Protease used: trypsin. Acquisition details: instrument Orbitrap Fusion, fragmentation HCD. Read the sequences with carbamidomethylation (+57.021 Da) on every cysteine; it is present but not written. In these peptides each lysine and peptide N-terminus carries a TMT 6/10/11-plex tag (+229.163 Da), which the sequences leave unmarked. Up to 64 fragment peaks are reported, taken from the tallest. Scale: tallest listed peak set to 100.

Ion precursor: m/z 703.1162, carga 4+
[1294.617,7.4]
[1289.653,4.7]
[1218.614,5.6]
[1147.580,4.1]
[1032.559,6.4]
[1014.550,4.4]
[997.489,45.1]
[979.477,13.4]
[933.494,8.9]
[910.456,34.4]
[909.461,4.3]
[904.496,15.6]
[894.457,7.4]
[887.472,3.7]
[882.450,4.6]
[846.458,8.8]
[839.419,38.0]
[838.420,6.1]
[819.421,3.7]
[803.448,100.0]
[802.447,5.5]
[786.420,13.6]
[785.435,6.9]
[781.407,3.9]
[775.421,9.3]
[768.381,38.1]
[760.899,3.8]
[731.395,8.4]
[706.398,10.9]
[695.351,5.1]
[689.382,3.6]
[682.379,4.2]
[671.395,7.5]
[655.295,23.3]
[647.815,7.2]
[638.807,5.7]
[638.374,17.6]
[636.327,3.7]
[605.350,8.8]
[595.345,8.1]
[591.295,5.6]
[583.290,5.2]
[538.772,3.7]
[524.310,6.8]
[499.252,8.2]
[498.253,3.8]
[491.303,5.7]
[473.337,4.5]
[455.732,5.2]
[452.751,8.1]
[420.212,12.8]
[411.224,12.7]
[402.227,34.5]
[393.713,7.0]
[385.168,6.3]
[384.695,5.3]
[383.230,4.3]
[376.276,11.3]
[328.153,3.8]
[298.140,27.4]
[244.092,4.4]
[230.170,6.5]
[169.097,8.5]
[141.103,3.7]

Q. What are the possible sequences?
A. M[Oxidation]YDLAASPAEILAADGATPTKDN [99%]

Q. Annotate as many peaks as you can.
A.
| m/z | ion |
|---|---|
| 141.103 | internal-PA-CO |
| 169.097 | internal-PA |
| 230.170 | whole tag |
| 244.092 | internal-ADG |
| 298.140 | internal-PAE |
| 393.713 | y5-NH3^2 |
| 402.227 | y5^2 |
| 411.224 | internal-PAEI |
| 452.751 | y6^2 |
| 524.310 | internal-PAEIL |
| 591.295 | b3-CH4SO |
| 595.345 | internal-PAEILA |
| 605.350 | y3 |
| 636.327 | y11-H2O^2 |
| 655.295 | b3 |
| 671.395 | internal-PTKD |
| 706.398 | y4 |
| 768.381 | b4 |
| 775.421 | b5-CH4SO |
| 785.435 | y5-H2O |
| 786.420 | y5-NH3 |
| 803.448 | y5 |
| 839.419 | b5 |
| 846.458 | b6-CH4SO |
| 887.472 | y6-NH3 |
| 904.496 | y6 |
| 910.456 | b6 |
| 933.494 | b7-CH4SO |
| 979.477 | b7-H2O |
| 997.489 | b7 |
| 1014.550 | y8-H2O |
| 1032.559 | y8 |
| 1147.580 | y9 |
| 1218.614 | y10 |
| 1289.653 | y11 |
| 1294.617 | b10 |